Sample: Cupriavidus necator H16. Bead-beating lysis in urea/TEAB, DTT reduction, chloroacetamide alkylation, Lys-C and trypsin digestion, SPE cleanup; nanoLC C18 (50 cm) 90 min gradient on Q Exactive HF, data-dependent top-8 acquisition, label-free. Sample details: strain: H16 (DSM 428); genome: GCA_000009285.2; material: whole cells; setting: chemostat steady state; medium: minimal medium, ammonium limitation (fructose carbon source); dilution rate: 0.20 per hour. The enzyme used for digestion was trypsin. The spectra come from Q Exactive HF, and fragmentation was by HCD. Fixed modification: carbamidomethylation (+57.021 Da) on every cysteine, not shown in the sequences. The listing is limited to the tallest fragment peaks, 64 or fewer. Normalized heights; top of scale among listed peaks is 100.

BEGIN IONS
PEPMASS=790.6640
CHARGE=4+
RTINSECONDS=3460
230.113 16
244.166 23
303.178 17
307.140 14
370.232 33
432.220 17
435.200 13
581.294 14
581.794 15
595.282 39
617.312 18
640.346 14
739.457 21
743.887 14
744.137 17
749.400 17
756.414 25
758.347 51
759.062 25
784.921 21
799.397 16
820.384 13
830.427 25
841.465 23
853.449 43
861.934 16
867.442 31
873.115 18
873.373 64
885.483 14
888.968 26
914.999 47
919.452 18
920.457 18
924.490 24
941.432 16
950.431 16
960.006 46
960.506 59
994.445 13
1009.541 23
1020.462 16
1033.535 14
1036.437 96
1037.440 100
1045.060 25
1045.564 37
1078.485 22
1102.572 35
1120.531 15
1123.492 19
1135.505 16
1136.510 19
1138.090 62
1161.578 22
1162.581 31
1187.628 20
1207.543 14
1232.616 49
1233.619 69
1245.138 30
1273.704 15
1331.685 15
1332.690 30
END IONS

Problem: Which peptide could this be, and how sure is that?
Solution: VALGTTQDVADAVAAAHAAFPAWADTPPLRR (almost certain, 99%)

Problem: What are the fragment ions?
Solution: y_6(2+) (370.232) | y_11(2+) (640.346) | y_6 (739.457) | y_13(2+) (749.400) | y_22(3+) (759.062) | y_14(2+) (784.921) | y_24(3+) (830.427) | y_15(2+) (853.449) | b_19(2+) (867.442) | y_25(3+) (873.115) | y_16(2+) (888.968) | y_17(2+) (924.490) | y_18(2+) (960.006) | y_18(2+) 13C (960.506) | y_19(2+) (1009.541) | y_20(2+) (1045.060) | y_20(2+) 13C (1045.564) | y_21(2+) (1102.572) | y_22(2+) (1138.090) | y_23(2+) (1187.628) | y_24(2+) (1245.138)
Further peaks fit a co-eluting peptide: IVDEPHEVLEAVYDYYEQR (3+, m/z 789.71): y_2 (303.178) | y_3 (432.220) | y_4 (595.282) | y_5 (758.347) | b_7 (820.384) | y_6 (873.373) | b_8 (919.452) | y_7 (1036.437) | y_8 (1135.505) | b_10 (1161.578) | b_11 (1232.616) | b_12 (1331.685)